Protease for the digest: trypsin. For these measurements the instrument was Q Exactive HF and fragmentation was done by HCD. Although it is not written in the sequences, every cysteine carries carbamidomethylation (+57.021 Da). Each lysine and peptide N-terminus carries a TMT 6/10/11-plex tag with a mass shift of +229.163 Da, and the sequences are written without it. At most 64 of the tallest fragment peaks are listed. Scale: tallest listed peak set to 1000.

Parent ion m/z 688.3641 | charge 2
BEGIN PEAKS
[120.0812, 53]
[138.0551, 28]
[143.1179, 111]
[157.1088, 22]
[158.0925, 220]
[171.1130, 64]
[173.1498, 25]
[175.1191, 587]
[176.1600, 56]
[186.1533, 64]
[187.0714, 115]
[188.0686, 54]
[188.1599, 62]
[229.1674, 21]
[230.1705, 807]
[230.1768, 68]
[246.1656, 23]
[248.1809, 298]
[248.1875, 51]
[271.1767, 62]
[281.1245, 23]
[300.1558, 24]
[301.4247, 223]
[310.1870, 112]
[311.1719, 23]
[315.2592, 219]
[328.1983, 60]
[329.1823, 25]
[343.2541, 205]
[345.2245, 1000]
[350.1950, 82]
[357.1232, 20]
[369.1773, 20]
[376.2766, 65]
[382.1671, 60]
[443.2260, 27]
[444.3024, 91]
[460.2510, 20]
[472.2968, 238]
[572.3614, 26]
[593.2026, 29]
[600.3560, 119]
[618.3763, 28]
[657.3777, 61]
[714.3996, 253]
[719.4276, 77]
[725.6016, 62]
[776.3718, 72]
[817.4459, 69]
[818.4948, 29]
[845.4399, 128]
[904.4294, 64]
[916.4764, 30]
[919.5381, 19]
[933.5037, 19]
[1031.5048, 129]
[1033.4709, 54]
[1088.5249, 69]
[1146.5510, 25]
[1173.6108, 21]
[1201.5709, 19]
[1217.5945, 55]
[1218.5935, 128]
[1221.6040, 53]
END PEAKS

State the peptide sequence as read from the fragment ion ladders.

Precursor record: m/z 688.3641 | charge 2+ | neutral mass 1374.714 Da.

Stepping through the y ions from the C-terminus, beginning from water plus a proton (19.018):
y1 175.1191: +156.1013 = R
y3 345.2245: +170.1054 = tentatively A + V, or G + L/I, order unknown
y4 460.2510: +115.0265 = D
y ion 776.3718: +316.1208 = tentatively C(+57.02) + R, order unknown
y ion 904.4294: +128.0576 = Q
y ion 1033.4709: +129.0415 = E
From the last y ion up to MH+: 342.25 = L/I with the terminal +229.16

Series: b; read from: N-terminus; start: a proton (1.007):
b1 343.2541: +342.2468 = L/I with the terminal +229.16
b2 472.2968: +129.0427 = E
b3 600.3560: +128.0592 = Q
b4 657.3777: +57.0217 = G
b5 714.3996: +57.0219 = G
b6 845.4399: +131.0403 = M
b7 916.4764: +71.0365 = A
b8 1031.5048: +115.0284 = D
b9 1088.5249: +57.0201 = G
Gap between the last b ion and the whole peptide (MH+, less water): 269.19 = tentatively L/I + R, order unknown

Across the two ladders, b 1088.5249 to the complement of y 175.1191: 113.08 = L/I

Answer: the peptide is LEQGGMADGLR, with calculated mass 1374.713 Da. The mass differences alone cannot distinguish L from I.

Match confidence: 99%
Annotated peaks:
143.1179 → GL-CO internal
157.1088 → y1-H2O
158.0925 → y1-NH3
171.1130 → GL internal
175.1191 → y1
187.0714 → AD internal
230.1705 → cleaved tag
271.1767 → y2-NH3
315.2592 → a1
328.1983 → y3-NH3
343.2541 → b1
345.2245 → y3
443.2260 → y4-NH3
444.3024 → a2
460.2510 → y4
472.2968 → b2
572.3614 → a3
600.3560 → b3
657.3777 → b4
714.3996 → b5
776.3718 → y8
817.4459 → a6
845.4399 → b6
904.4294 → y9
916.4764 → b7
1031.5048 → b8
1033.4709 → y10
1088.5249 → b9